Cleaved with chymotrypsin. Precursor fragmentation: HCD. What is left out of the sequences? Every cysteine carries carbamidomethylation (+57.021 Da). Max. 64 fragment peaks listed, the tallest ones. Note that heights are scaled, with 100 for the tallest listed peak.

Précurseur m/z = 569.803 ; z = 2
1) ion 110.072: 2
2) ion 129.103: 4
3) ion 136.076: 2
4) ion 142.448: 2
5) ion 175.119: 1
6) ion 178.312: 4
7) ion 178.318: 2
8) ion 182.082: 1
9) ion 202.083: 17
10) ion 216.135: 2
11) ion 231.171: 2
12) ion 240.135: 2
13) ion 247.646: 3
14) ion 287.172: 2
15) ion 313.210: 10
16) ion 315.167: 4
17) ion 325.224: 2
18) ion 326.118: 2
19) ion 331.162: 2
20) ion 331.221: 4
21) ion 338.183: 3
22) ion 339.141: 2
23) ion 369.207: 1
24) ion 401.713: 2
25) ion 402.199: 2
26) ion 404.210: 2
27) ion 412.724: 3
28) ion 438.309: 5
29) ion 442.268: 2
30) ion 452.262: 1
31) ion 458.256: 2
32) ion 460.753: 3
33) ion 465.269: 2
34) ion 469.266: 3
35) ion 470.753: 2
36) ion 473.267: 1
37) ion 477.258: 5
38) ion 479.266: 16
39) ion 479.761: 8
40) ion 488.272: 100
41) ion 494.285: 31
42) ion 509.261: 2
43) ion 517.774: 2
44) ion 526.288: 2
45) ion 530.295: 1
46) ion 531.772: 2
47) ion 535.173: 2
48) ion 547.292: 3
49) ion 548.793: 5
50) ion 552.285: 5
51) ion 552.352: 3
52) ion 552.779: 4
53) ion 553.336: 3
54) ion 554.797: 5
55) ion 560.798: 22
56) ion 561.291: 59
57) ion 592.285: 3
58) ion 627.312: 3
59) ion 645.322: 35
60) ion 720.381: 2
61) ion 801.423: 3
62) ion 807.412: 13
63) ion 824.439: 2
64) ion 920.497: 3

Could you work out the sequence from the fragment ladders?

The precursor ion (m/z 569.803, charge 2+) has a neutral mass of 1137.591 Da.

Stepping through the y ions from the C-terminus, beginning from water plus a proton (19.018):
y1 182.082: +163.064 = Y
y2 338.183: +156.101 = R
y3 494.285: +156.102 = R
y? 824.439: +330.154 = a gap (residues unknown)
Spacing between the final y ion and MH+: 314.16 = perhaps K + W (order unknown)

b series from the N-terminal end, starting value H+ (1.007):
b2 202.083: +201.076 = perhaps N + S (order unknown)
b3 315.167: +113.084 = L/I
b4 402.199: +87.032 = S
b5 530.295: +128.096 = K
b6 645.322: +115.027 = D
b7 801.423: +156.101 = R
Taking water and the last b ion from MH+ leaves 319.17 = perhaps R + Y (order unknown)

Combined: [201.076 Da]LSKDRRY. These steps give only the mass of each gap. L is written for L/I.

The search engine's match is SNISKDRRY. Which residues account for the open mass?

Gap 201.076 -> SN (201.075)
Calculated mass 1137.589 Da; observed 1137.591 Da.

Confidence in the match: near certain
Peak labels: 136.076: Y immonium, 182.082: y1, 202.083: b2, 216.135: internal SK, 287.172: a3, 313.210: internal RR, 315.167: b3, 331.162: internal SKD, 338.183: y2, 369.207: y5++, 402.199: b4, 404.210: y6-NH3++, 412.724: y6++, 460.753: y7-NH3++, 469.266: y7++, 470.753: b8-NH3++, 477.258: y3-NH3, 479.266: b8++, 494.285: y3, 517.774: y8-NH3++, 526.288: y8++, 530.295: b5, 560.798: prec-H2O++, 561.291: prec-NH3++, 592.285: y4-NH3, 627.312: b6-H2O, 645.322: b6, 720.381: y5-NH3, 801.423: b7, 807.412: y6-NH3, 824.439: y6, 920.497: y7-NH3